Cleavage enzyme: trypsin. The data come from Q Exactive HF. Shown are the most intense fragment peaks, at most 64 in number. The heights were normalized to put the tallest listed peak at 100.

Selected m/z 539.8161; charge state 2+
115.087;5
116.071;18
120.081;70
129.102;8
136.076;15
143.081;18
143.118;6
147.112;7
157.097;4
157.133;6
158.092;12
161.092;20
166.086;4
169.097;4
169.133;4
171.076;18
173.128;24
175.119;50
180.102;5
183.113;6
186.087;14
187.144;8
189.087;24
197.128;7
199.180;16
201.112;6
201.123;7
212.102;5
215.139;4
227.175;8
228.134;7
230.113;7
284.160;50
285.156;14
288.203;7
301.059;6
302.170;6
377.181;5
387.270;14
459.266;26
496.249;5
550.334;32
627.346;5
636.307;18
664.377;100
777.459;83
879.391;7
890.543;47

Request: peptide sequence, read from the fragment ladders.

For precursor m/z 539.8161 and charge 2+: neutral mass 1077.618 Da.

y series read C-terminus first; origin at water plus a proton (19.018):
y1 175.119: +156.101 = R
y2 288.203: +113.084 = L/I
y3 387.270: +99.067 = V
y4 550.334: +163.064 = Y
y5 664.377: +114.043 = N
y6 777.459: +113.082 = L/I
y7 890.543: +113.084 = L/I
How far from the last y ion to MH+? 188.08 = a gap, perhaps G + M, or S + T

b ladder (N-terminus first), start = proton (1.007):
b2 189.087: +188.080 = a gap, perhaps G + M, or S + T
b3 302.170: +113.083 = L/I

From these steps alone: <gap 188.080>LLNYVLR. Mass does not tell L from I, so L stands for either.

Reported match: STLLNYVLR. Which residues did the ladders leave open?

188.080 = ST (calculated 188.080)
Whole peptide: calculated 1077.618 Da, measured 1077.618.

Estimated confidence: almost certain, 99%
Peak labels: 664.38: y5+, 777.46: y6+, 284.16: b3-H2O+, 175.12: y1+, 890.54: y7+, 550.33: y4+, 189.09: b2+, 161.09: a2+, 171.08: b2-H2O+, 199.18: int LL-CO, 136.08: immonium Y, 387.27: y3+, 158.09: y1-NH3+, 227.18: int LL, 187.14: int TL-CO, 228.13: int LN, 288.20: y2+, 197.13: int TL-H2O, 302.17: b3+, 377.18: int NYV, 215.14: int TL